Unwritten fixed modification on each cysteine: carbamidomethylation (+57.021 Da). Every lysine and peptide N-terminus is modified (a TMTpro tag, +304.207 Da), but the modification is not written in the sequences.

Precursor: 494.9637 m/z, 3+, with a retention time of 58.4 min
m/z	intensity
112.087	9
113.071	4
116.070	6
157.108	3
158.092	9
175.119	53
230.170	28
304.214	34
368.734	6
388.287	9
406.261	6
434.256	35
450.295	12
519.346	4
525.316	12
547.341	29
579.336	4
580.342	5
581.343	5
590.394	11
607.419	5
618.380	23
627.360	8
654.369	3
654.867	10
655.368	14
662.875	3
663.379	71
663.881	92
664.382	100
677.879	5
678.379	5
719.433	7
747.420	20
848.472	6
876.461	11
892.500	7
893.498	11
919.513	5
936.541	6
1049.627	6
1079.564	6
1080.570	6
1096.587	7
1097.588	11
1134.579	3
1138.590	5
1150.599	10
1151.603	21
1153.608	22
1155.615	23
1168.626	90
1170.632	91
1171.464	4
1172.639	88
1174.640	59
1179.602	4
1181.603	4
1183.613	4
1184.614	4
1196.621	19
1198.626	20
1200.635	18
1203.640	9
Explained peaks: y1+ = 175.119, b1+ = 434.256, y2++ = 304.214, b2+ = 547.341, b3+ = 618.380, b4+ = 747.420, y6++ = 525.316, b5+ = 876.461, y1-NH3+ = 158.092, immonium R-NH3 = 112.087, y3-NH3+ = 719.433, y3++ = 368.734, y6+ = 1049.627, y5+ = 936.541, y4-NH3+ = 848.472, a1+ = 406.261, y2+ = 607.419, y5-NH3+ = 919.513, a2+ = 519.346, y1-H2O+ = 157.108
Shortlist:
1. ELAEEKR	99%
Elemental formula: C52[13C]14H113N13[15N]4O20; Calculated mass: 1481.8699 Da; Precursor error: -0.4 ppm; Intensity explained: 23%; Bonds covered: 6 of 6; Protein match: Ferritin light chain (FTL, P02792); Neutral mass: 1481.869 Da; Order not fixed by the main ion series: none

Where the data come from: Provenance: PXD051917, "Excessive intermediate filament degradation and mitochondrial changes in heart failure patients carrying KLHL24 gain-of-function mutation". Sample from Homo sapiens. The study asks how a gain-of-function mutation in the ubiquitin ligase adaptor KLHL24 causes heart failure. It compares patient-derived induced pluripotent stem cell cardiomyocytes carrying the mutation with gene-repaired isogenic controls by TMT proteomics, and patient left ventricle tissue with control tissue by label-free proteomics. Cleaved with trypsin. Instrument: Orbitrap Exploris 480 (fragmentation by HCD).